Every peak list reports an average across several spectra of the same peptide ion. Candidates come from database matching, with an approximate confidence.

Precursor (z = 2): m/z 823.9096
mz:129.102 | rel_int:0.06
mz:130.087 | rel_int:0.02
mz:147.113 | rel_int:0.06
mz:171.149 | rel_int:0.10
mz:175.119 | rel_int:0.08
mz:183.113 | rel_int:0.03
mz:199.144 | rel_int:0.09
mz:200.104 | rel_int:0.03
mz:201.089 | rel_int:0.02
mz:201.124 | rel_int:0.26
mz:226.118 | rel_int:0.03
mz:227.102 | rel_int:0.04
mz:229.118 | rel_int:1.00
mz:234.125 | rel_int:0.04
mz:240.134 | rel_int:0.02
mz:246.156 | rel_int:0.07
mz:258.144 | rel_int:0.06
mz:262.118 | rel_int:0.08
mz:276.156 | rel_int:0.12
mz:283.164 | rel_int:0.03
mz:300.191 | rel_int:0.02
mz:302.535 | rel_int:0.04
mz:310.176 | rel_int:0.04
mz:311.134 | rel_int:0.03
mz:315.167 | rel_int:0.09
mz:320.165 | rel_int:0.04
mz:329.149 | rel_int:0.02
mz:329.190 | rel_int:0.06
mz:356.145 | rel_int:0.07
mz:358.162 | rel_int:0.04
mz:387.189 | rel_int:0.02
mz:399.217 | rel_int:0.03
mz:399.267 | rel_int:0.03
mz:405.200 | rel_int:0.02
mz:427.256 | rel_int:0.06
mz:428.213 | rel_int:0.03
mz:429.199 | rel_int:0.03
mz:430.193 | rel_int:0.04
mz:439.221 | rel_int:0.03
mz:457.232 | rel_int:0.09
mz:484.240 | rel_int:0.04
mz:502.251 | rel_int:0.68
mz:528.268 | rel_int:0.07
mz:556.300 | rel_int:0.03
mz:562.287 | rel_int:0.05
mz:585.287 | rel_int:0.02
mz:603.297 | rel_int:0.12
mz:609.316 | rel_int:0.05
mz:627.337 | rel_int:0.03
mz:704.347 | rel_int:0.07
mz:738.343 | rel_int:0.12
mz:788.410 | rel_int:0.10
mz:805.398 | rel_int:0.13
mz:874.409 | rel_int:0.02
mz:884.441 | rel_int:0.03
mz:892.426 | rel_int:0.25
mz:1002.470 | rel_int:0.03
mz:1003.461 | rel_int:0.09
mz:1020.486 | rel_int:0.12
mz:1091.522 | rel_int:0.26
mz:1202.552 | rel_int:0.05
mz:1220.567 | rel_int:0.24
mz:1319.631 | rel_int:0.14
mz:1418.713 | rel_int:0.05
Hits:
1. VEVVEAQSTTTPEEK (near certain, 99%)
Chemical formula: C69H115N17O29; Cleavages seen: 13 of 14; Residues the ladder does not order: V1-E2
Assignments: 147.11 [y1 +K] | 276.16 [y2 +E] | 405.20 [y3 +E] | 502.25 [y4 +P] | 603.30 [y5 +T] | 704.35 [y6 +T] | 805.40 [y7 +T] | 892.43 [y8 +S] | 1020.49 [y9 +Q] | 1091.52 [y10 +A] | 1220.57 [y11 +E] | 1319.63 [y12 +V] | 1418.71 [y13 +V] | 229.12 [b2 +VE] | 427.26 [b4 +VV] | 556.30 [b5 +E] | 627.34 [b6 +A] | 129.10 [y1-H2O] | 130.09 [y1-NH3] | 258.14 [y2-H2O] | 387.19 [y3-H2O] | 484.24 [y4-H2O] | 585.29 [y5-H2O] | 874.41 [y8-H2O] | 1002.47 [y9-H2O] | 1003.46 [y9-NH3] | 1202.55 [y11-H2O] | 310.18 [b3-H2O] | 201.12 [a2] | 300.19 [a3] | 399.27 [a4] | 171.15 [internal VV-CO] | 199.14 [internal VV] | 200.10 [internal AQ] | 201.09 [internal EA] | 227.10 [internal PE] | 311.13 [internal EAQ-H2O] | 329.15 [internal EAQ] | 356.15 [internal PEE] | 428.21 [internal VEAQ] | 429.20 [internal TTPE] | 457.23 [internal EVVE]

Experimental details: The biological material was derived from Escherichia coli. Fragmentation technique: HCD.